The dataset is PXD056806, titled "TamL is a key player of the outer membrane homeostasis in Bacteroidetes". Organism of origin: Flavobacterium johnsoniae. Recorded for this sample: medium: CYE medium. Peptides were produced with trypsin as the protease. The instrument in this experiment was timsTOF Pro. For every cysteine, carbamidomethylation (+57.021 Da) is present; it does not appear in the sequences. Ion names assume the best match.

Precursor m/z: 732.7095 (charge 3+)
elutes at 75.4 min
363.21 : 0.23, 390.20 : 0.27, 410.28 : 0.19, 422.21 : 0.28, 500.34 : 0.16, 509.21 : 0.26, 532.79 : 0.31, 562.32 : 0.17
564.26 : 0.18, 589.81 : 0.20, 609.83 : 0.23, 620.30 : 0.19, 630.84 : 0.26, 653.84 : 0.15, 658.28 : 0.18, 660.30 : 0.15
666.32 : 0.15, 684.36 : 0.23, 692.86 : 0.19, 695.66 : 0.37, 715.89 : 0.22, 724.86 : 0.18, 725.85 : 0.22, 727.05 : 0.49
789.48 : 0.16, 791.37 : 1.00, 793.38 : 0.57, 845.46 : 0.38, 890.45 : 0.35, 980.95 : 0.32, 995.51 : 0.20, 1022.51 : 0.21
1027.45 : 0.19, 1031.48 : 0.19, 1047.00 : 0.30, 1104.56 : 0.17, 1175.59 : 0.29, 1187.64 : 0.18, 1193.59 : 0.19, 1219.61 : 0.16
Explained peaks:
y5: 620.30
y7 +GN: 791.37
y8 +V: 890.45
y10 +TL: 1104.56
b6: 666.32
b11: 1193.59
b12^2+ +L: 653.84
b16^2+: 845.46
y13-18^2+: 692.86
b11-18: 1175.59
parent-17^3+: 727.05
Likeliest peptide: KAFDFGQLNATLVGNINDMK - 0.90
Modified residues: none; Molecular formula: C97H154N26O30S; Error: +1.0 ppm; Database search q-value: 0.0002; Species: Flavobacterium johnsoniae